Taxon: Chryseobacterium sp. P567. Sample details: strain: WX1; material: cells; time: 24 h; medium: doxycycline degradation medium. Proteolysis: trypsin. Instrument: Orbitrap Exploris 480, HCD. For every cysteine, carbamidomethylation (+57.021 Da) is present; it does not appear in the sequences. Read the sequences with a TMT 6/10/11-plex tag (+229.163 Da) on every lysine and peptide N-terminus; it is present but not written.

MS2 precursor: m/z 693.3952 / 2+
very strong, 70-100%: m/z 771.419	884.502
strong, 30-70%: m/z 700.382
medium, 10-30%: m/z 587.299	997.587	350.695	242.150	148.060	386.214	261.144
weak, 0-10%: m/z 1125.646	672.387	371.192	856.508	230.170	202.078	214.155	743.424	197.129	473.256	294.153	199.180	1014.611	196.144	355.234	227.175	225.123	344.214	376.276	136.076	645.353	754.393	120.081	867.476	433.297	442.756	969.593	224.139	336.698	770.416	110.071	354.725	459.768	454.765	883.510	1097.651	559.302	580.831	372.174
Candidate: NENLALLQIE, 0.99
Modified residues: only the fixed ones | Molecular formula: C58[13C]4H105N14[15N]O20 | Calculated monoisotopic mass: 1384.7765 Da | Neutral mass: 1384.776 Da | Specificity: one end was not made by the enzyme
Peak identities: 771.42 -> b5 | 884.50 -> b6 | 700.38 -> b4 | 587.30 -> b3 | 997.59 -> b7 | 242.15 -> LQ internal | 148.06 -> y1 | 261.14 -> y2 | 1125.65 -> b8 | 672.39 -> a4 | 371.19 -> y3-H2O | 856.51 -> a6 | 230.17 -> whole tag | 214.16 -> LQ-CO internal | 743.42 -> a5 | 473.26 -> b2 | 199.18 -> LL-CO internal | 355.23 -> LLQ internal | 227.18 -> LL internal | 344.21 -> b1 | 754.39 -> b5-NH3 | 867.48 -> b6-NH3 | 969.59 -> a7 | 1097.65 -> a8 | 559.30 -> a3 | 372.17 -> y3-NH3